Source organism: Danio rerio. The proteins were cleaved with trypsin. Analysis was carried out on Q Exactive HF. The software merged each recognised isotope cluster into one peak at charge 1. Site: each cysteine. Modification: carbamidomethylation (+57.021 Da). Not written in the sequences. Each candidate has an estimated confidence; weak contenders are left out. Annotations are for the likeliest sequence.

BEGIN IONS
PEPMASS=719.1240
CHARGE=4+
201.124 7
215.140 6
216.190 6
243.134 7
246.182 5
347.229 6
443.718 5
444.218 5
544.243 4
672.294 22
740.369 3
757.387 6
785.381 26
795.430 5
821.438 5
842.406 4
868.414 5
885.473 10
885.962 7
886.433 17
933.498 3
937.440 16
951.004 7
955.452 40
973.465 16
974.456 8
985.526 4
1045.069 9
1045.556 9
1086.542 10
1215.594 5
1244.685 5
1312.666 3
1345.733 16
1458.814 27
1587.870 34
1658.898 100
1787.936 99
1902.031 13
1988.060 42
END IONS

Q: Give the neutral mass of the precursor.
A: First m/z − 1.00728, then × 4: 2872.467 Da.

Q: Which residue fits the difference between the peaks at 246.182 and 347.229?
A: The spacing of 101.047 matches threonine (T), whose residue mass is 101.048.

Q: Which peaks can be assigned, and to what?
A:
internal SL	201.124
internal LT	215.140
internal LE	243.134
y2	246.182
y3	347.229
b7++	443.718
b7++ iso1	444.218
b4	544.243
b5	672.294
a6	757.387
b6	785.381
y14-NH3++	821.438
b7-H2O	868.414
y15-H2O++	885.473
y15-NH3++	885.962
b7	886.433
y16++	951.004
b8-H2O	955.452
b8	973.465
y8-H2O	985.526
y18++	1045.069
b9	1086.542
b10	1215.594
y10	1244.685
y11	1345.733
y12	1458.814
y13	1587.870
y14	1658.898
y15	1787.936
y17	1988.060

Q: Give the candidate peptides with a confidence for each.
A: {"EREEQLTSLEAELTQLREELETVK": 0.98}

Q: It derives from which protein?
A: Ribosome-binding protein 1b (rrbp1b, Q1LXR3), residues 557 to 580.

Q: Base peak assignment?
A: m/z 1658.898 represents y14, namely the last 14 residues (AELTQLREELETVK), charge 1+.

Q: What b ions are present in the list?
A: b4, b5, b6, b7, b8, b9 and b10.